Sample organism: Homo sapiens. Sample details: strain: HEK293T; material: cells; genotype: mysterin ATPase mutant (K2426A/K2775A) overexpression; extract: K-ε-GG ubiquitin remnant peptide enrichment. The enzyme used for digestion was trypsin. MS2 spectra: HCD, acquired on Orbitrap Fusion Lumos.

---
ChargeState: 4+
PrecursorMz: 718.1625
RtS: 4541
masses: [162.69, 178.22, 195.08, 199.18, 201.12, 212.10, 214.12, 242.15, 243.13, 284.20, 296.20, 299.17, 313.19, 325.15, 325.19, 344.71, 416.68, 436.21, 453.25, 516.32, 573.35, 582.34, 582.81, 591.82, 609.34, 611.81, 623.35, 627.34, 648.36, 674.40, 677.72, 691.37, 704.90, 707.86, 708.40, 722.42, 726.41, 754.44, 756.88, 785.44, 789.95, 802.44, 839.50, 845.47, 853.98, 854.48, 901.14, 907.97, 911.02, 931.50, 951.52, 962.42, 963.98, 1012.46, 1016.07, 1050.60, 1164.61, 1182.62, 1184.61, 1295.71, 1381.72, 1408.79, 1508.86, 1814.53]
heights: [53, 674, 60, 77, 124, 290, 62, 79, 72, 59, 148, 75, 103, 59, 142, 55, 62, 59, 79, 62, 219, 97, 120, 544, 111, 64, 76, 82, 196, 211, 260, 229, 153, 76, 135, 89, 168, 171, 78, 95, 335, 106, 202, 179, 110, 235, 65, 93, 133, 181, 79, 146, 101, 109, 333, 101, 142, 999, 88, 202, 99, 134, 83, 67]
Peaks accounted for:
1182.62 → y8
591.82 → y8^2
1295.71 → y9 +L
648.36 → y9^2
1408.79 → y10 +L
704.90 → y10^2
754.44 → y11^2 +V
789.95 → y12^2 +A
853.98 → y13^2 +Q
1016.07 → y16^2 +PNI
677.72 → y16^3
201.12 → b2 +VT
627.34 → b7
726.41 → b8 +V
839.50 → b9 +L
1050.60 → b11 +PN
1164.61 → y8-18
582.81 → y8-18^2
845.47 → y13-17^2
296.20 → b3-18
609.34 → b7-18
708.40 → b8-18
212.10 → internal PN
214.12 → internal GGV
242.15 → internal IQ
284.20 → internal AVL
299.17 → internal QAV
313.19 → internal IAQ
325.19 → internal LPN
453.25 → internal PNIQ
582.34 → internal PK(gg)K(gg)
623.35 → internal PNIQAV
Best candidate: VTIAQGGVLPNIQAVLLPK(gg)K(gg)TESHK
Match confidence: less likely, 20%
Other candidates: VTIAQGGVLPNIQAVLLPKK(gg)TESHK(gg) (less likely, 10%); VTIAQGGVLPNIQAVLLPK(gg)KTESHK(gg) (less likely, 5%)
The site of the modification is ambiguous.